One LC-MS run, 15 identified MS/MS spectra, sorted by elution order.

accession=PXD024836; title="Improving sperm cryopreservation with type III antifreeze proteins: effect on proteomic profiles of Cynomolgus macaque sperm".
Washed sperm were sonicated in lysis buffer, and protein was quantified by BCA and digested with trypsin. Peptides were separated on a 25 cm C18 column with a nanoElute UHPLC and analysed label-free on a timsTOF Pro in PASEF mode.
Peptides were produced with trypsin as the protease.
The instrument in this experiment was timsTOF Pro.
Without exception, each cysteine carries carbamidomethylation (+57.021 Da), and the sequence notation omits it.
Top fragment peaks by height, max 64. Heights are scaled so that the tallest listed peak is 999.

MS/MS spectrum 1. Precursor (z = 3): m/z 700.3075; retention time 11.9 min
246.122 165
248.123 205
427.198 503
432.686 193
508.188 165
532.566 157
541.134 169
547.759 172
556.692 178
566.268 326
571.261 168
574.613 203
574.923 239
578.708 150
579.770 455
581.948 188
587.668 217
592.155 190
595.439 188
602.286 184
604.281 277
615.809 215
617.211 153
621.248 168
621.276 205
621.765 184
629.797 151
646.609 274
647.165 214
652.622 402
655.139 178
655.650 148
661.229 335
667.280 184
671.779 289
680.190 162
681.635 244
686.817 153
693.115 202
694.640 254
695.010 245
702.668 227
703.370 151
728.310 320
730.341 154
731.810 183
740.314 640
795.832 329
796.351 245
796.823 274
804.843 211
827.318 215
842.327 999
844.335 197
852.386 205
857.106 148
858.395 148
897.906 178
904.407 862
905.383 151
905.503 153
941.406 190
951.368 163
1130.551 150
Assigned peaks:
427.198: y_3
571.261: b_10-NH3^2
579.770: b_10^2
602.286: b_6-H2O
621.276: y_10^2
671.779: y_11^2
686.817: b_12^2
694.640: precursor-NH3^3
731.810: y_12-NH3^2
740.314: y_12^2
795.832: y_13-NH3^2
842.327: y_7
852.386: y_14-NH3^2
858.395: b_8
904.407: y_15^2
905.383: b_16^2
941.406: y_8
Likeliest peptide: GSFSIQHTYHVDANDHDR, probability 99%
Precursor mass error: -11.7 ppm; Bond coverage: 9 of 17

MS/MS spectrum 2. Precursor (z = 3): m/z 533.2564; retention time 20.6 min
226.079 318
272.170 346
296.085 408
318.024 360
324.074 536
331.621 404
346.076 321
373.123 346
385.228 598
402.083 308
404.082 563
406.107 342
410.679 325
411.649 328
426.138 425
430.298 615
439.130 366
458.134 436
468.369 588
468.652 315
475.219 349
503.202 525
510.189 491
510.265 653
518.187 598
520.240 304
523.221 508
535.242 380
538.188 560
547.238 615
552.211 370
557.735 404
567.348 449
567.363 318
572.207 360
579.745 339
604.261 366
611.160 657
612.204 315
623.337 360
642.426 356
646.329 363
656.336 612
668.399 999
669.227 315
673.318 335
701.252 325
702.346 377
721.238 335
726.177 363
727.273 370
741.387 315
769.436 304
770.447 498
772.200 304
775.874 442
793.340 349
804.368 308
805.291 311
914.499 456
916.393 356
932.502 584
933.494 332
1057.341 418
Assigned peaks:
385.228: y_7^2
430.298: y_4
518.187: b_4-NH3
567.363: y_5
668.399: y_6
769.436: y_7
914.499: y_8-H2O
932.502: y_8
Likeliest peptide: YNQEMYTTHGLIK, probability 90%
Precursor mass error: -8.3 ppm; Bond coverage: 5 of 12

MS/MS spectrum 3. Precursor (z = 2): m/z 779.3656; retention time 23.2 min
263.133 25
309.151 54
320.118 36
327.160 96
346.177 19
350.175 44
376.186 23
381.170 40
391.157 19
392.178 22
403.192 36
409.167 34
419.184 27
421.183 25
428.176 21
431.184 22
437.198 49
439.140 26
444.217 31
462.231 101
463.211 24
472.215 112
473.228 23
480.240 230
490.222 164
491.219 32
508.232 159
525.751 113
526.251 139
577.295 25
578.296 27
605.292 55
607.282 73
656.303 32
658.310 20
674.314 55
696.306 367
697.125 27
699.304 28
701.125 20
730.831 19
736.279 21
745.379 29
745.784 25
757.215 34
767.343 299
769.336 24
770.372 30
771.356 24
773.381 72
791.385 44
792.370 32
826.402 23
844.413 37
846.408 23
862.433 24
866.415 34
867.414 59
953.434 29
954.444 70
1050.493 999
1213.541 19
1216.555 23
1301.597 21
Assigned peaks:
327.160: b_4-H2O
409.167: int. ASSY
480.240: a_5
490.222: b_5-H2O
508.232: b_5
525.751: y_9^2
526.251: y_9^2 isotope
577.295: a_6
605.292: b_6
607.282: y_10^2
674.314: b_7-H2O
696.306: y_5
767.343: y_6
773.381: b_8-H2O
791.385: b_8
844.413: b_9-H2O
866.415: y_7
953.434: y_8
1050.493: y_9
1213.541: y_10
Likeliest peptide: VASSYPSVAPYCTR, probability 90%
Precursor mass error: -8.1 ppm; Bond coverage: 6 of 13

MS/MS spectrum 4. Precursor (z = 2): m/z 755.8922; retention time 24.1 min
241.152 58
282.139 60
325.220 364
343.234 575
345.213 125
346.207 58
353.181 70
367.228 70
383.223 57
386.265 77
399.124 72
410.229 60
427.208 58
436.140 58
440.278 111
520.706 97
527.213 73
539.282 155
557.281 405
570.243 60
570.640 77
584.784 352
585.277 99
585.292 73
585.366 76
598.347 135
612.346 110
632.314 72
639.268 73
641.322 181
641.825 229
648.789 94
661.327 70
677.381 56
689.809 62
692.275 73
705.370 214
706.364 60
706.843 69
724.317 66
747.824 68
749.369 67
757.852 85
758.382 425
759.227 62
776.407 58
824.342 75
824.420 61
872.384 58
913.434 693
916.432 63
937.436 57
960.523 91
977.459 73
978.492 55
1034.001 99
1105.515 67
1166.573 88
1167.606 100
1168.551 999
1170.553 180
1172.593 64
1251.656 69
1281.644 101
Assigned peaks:
325.220: b_3-H2O
343.234: b_3
345.213: y_3
353.181: int. PSAP
440.278: b_4
539.282: y_5-H2O
557.281: y_5
584.784: y_11^2
598.347: b_6
632.314: b_12^2
641.322: y_12^2
641.825: y_12^2 isotope
677.381: b_7-H2O
705.370: y_13^2
913.434: y_8
1166.573: b_11
1168.551: y_11
1281.644: y_12
Likeliest peptide: TKLPSAPCVPDPTK, probability 90%
Precursor mass error: -10.8 ppm; Bond coverage: 8 of 13

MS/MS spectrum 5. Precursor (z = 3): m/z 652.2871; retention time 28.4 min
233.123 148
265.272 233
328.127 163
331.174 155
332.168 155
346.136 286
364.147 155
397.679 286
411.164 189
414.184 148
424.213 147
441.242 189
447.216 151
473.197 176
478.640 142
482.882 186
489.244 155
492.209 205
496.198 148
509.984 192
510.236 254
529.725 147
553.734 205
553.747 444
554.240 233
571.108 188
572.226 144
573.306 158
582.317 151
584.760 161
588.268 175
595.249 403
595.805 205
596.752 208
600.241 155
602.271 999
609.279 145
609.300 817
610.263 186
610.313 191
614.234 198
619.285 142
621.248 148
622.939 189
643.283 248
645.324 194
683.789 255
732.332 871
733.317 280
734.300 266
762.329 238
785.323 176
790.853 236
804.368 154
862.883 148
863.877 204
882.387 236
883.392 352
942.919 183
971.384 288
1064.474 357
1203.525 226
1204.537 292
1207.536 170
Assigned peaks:
332.168: y_3-NH3
346.136: int. TFD-H2O
364.147: int. TFD
473.197: int. DPYP
492.209: b_5
510.236: y_9^2
553.747: y_10^2
602.271: y_11^2
609.300: y_5
732.332: y_13^2
734.300: b_7-H2O
882.387: y_8
1203.525: y_11
1204.537: y_11 isotope
Likeliest peptide: AGTFDPYPSHSADPYMAK, probability 90%
Precursor mass error: -8.8 ppm; Bond coverage: 6 of 17

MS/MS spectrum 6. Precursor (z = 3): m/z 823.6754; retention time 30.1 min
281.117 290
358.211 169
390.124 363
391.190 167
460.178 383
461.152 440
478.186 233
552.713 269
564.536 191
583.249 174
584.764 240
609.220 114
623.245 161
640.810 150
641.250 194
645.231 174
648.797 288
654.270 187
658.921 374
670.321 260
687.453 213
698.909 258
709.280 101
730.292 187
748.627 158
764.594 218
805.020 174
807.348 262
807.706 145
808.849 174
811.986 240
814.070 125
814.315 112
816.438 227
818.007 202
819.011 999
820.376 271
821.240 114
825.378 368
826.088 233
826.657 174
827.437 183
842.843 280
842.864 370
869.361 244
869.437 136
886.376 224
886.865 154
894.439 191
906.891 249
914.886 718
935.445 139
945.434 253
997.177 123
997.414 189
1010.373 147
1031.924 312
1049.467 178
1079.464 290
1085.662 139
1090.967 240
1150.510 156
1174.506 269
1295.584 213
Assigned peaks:
390.124: b_3-NH3
460.178: b_4-H2O
461.152: b_4-NH3
478.186: b_4
623.245: b_5-H2O
641.250: b_5
807.348: y_15^2
818.007: precursor-NH3^3
842.864: y_16^2
886.376: y_17^2
914.886: y_18^2
1031.924: y_20^2
1079.464: y_9
1150.510: y_10
Likeliest peptide: QYDAYGSAGFDSGASGSQHSYWK, probability 90%
Precursor mass error: -10.6 ppm; Bond coverage: 8 of 22

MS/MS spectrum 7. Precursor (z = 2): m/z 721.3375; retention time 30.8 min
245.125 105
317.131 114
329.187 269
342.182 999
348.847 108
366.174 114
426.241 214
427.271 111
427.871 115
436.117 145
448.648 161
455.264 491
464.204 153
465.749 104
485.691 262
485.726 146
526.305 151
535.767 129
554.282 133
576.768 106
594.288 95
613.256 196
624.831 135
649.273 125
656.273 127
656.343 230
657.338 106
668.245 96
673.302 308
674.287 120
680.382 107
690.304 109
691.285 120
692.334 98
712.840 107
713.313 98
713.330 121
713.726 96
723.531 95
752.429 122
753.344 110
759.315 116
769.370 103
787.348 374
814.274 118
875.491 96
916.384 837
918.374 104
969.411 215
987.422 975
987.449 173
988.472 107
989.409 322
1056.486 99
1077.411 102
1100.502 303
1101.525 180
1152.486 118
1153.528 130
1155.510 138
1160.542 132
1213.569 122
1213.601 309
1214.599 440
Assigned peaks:
329.187: y_3
426.241: y_4
455.264: b_4
485.691: y_9-NH3^2
712.840: precursor-NH3^2
969.411: y_9-H2O
987.422: y_9
1152.486: b_11-H2O
Likeliest peptide: LRQGCCGPSPGPR, probability 90%
Precursor mass error: -7.6 ppm; Bond coverage: 3 of 12

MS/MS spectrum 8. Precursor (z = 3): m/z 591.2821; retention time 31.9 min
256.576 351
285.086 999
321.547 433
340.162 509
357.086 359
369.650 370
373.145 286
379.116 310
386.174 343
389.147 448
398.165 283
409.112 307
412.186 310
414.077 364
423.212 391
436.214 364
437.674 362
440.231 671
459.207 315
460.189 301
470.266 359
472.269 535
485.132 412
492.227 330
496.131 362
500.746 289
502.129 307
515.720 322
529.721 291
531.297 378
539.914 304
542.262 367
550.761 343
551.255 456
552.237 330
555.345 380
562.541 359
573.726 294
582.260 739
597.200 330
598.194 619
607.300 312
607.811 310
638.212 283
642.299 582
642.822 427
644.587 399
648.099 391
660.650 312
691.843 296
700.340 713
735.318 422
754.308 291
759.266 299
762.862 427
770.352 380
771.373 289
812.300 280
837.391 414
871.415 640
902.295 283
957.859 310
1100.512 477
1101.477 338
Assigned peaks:
423.212: y_3-NH3
436.214: y_7^2
440.231: y_3
550.761: y_9^2
607.300: y_10^2
642.299: y_5
642.822: y_11^2
700.340: y_12^2
770.352: y_6
871.415: y_7
1100.512: y_9
Likeliest peptide: VSWDALTQTQAMHQR, probability 90%
Precursor mass error: -12.8 ppm; Bond coverage: 8 of 14

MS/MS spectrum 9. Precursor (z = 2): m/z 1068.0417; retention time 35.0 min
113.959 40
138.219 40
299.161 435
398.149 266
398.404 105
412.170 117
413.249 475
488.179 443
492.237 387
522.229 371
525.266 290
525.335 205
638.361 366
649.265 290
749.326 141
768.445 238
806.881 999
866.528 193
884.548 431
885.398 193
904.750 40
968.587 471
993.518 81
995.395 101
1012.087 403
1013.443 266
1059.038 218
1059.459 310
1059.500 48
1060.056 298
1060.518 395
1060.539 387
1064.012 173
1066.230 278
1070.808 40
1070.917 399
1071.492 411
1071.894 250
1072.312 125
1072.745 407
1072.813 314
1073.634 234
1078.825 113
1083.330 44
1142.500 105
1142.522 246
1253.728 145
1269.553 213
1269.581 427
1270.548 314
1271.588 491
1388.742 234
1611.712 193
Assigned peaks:
525.335: b_5
649.265: y_5
866.528: b_8
885.398: y_7
1013.443: y_8
1059.038: precursor-H2O^2
1269.581: y_10
Likeliest peptide: ILGQIELVQQQHVEDEEK, probability 90%
Precursor mass error: -10.2 ppm; Bond coverage: 5 of 17

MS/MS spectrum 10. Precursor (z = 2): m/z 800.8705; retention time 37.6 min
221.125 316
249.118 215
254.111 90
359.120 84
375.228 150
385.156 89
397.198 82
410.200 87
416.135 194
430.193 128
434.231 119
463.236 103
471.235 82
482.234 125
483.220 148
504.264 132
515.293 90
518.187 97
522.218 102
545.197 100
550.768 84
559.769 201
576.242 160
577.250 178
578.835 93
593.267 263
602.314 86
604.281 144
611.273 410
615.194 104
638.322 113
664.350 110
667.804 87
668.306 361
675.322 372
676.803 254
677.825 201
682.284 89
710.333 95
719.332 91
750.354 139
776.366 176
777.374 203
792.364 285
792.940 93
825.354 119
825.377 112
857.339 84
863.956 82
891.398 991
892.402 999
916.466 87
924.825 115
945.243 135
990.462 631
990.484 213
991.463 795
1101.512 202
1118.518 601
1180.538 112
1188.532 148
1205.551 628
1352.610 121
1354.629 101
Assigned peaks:
221.125: a_2
249.118: b_2
375.228: y_3
416.135: int. GNED
430.193: int. SQVD
483.220: b_4
504.264: y_4
550.768: y_10-H2O^2
559.769: y_10^2
593.267: b_5-H2O
611.273: b_5
667.804: y_12-H2O^2
668.306: y_12-NH3^2
675.322: y_6
676.803: y_12^2
710.333: b_6
750.354: y_13^2
776.366: y_7
792.364: precursor-NH3^2
825.377: b_7
891.398: y_8
892.402: y_8 isotope
990.484: y_9
1101.512: y_10-NH3
1118.518: y_10
1188.532: y_11-NH3
1205.551: y_11
1352.610: y_12
Likeliest peptide: TFFSQVDTGNEDLK, probability 99%
Precursor mass error: -9.5 ppm; Bond coverage: 10 of 13

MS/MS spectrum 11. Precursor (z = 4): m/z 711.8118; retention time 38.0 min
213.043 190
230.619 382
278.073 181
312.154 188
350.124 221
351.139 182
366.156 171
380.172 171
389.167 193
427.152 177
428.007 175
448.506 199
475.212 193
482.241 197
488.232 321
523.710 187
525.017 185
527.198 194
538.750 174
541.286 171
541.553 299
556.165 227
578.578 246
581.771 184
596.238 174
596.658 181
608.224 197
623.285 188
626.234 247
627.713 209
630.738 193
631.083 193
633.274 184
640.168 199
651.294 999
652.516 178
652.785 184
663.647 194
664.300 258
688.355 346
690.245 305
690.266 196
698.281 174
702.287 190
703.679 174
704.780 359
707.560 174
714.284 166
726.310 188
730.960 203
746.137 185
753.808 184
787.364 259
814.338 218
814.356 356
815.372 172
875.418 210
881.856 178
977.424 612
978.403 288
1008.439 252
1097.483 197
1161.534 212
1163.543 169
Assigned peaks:
389.167: b_4
488.232: b_5
538.750: b_9^2
541.286: y_4
623.285: y_15^3
651.294: b_6
652.785: b_11^2
688.355: y_5
707.560: precursor-NH3^4
814.356: b_7
977.424: b_8
1097.483: y_17^2
1161.534: y_9
Likeliest peptide: HGHGVYYYVNNDTYTGEWFTHQR, probability 90%
Precursor mass error: -10.4 ppm; Bond coverage: 10 of 22

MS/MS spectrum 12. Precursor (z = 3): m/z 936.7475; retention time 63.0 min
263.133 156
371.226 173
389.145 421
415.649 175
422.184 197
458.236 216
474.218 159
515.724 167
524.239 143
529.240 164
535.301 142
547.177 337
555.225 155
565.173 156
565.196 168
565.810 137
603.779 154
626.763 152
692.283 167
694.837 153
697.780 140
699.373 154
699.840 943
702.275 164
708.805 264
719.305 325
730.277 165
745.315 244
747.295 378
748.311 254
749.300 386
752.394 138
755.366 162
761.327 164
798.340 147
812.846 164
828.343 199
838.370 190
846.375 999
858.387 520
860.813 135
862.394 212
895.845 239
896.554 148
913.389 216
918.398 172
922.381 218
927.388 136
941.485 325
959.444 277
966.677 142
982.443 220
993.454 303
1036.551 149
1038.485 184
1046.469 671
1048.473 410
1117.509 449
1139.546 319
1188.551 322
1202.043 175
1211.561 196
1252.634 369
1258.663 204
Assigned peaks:
389.145: b_3
458.236: int. PNFV
535.301: y_5
699.840: y_13^2
730.277: b_6-NH3
747.295: b_6
846.375: b_7
858.387: y_7
959.444: y_8
1046.469: y_9
1048.473: b_9
1117.509: y_10
1188.551: y_11
1202.043: y_22-NH3^2
Likeliest peptide: DCLPNFVTTDSCPLAASTCYSSTLK, probability 90%
Precursor mass error: -8.7 ppm; Bond coverage: 11 of 24

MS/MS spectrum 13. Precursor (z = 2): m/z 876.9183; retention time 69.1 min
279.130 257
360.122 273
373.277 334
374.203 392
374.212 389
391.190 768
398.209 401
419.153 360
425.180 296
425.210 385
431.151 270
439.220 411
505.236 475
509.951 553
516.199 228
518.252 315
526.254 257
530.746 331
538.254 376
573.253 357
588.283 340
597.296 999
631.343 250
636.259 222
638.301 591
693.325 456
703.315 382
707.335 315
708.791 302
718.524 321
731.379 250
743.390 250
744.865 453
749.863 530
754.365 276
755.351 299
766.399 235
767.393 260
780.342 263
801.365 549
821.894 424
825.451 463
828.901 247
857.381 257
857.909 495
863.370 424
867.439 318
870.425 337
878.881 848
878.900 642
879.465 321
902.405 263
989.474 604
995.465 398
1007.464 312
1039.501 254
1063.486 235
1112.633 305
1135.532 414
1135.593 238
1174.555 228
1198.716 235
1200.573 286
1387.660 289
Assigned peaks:
425.210: y_3
526.254: y_4
597.296: y_5
754.365: y_12-H2O^2
1135.532: y_9
Likeliest peptide: LNINYFDYLATSYR, probability 90%
Precursor mass error: -17.0 ppm; Bond coverage: 4 of 13

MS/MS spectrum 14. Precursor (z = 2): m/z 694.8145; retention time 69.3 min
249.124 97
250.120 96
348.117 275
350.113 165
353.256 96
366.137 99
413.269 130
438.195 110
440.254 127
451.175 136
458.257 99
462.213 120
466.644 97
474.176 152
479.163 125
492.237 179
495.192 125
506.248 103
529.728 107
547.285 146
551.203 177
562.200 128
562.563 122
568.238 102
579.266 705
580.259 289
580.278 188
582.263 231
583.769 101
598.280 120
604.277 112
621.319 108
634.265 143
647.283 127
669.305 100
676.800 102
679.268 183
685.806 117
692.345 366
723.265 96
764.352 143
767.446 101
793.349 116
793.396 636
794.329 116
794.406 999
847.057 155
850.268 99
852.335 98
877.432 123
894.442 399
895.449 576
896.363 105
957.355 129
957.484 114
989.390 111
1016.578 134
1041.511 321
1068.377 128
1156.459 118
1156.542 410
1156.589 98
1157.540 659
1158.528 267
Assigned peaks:
348.117: b_3
495.192: b_4
579.266: y_5
679.268: b_6-H2O
685.806: precursor-H2O^2
692.345: y_6
793.396: y_7
877.432: y_8-NH3
894.442: y_8
1041.511: y_9
1156.542: y_10
Likeliest peptide: TMDFTTLAAMMR, probability 99%
Precursor mass error: -11.1 ppm; Bond coverage: 6 of 11

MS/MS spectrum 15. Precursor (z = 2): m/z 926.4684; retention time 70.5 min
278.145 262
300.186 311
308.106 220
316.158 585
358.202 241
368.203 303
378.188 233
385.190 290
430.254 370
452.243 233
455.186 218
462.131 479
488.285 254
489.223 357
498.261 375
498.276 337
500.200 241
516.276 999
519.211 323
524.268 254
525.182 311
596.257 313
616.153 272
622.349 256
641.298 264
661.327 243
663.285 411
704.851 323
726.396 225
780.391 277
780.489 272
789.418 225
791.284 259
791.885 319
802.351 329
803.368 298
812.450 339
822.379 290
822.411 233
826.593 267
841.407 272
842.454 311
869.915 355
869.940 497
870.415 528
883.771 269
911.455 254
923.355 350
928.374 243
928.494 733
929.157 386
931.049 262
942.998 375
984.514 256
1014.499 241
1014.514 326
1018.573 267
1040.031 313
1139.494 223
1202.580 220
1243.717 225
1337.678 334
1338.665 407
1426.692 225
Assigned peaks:
488.285: a_5
498.276: b_5-H2O
516.276: b_5
524.268: y_4
802.351: y_6
869.940: y_15^2
Likeliest peptide: LPFASPINPLYDTEFK, probability 90%
Precursor mass error: -12.5 ppm; Bond coverage: 4 of 15